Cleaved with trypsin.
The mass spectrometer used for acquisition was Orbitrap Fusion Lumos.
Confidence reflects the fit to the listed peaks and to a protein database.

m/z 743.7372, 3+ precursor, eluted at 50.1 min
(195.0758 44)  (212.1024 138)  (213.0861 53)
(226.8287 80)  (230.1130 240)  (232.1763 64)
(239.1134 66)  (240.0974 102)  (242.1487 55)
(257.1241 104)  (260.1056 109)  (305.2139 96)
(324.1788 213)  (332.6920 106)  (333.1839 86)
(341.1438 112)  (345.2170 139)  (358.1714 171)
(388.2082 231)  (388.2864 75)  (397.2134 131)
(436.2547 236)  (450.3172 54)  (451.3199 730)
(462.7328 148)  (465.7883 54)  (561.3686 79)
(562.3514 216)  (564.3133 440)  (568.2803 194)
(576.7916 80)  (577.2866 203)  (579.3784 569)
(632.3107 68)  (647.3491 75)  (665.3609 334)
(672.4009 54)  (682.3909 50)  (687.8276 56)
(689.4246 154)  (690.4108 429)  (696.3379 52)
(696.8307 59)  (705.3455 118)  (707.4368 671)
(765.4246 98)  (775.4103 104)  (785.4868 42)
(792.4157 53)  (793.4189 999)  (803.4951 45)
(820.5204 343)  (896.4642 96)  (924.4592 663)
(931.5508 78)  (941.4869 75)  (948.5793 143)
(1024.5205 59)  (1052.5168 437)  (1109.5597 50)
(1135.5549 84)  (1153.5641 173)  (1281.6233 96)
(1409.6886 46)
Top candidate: [TMTpro]-MQTQMQTQQIQQK[TMTpro] 99%
Formula: C81[13C]14H163N23[15N]4O29S2
Monoisotopic mass: 2228.1903 Da
Backbone bonds with an ion: 12 of 12
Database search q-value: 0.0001
Order not shown by the fragments: none
Fragment ions: int QT-H2O at 212.1024; int QT at 230.1130; int QI at 242.1487; int QQ at 257.1241; int QM at 260.1056; whole tag at 305.2139; int QTQ at 358.1714; b1 at 436.2547; y1 at 451.3199; y2-H2O at 561.3686; y2-NH3 at 562.3514; b2 at 564.3133; y2 at 579.3784; b3-H2O at 647.3491; b3 at 665.3609; y3-H2O at 689.4246; y3-NH3 at 690.4108; y3 at 707.4368; a4 at 765.4246; b4-H2O at 775.4103; b4 at 793.4189; y4-NH3 at 803.4951; y4 at 820.5204; a5 at 896.4642; b5 at 924.4592; y5-NH3 at 931.5508; y5 at 948.5793; a6 at 1024.5205; b6 at 1052.5168; b7-H2O at 1135.5549; b7 at 1153.5641; b8 at 1281.6233; b9 at 1409.6886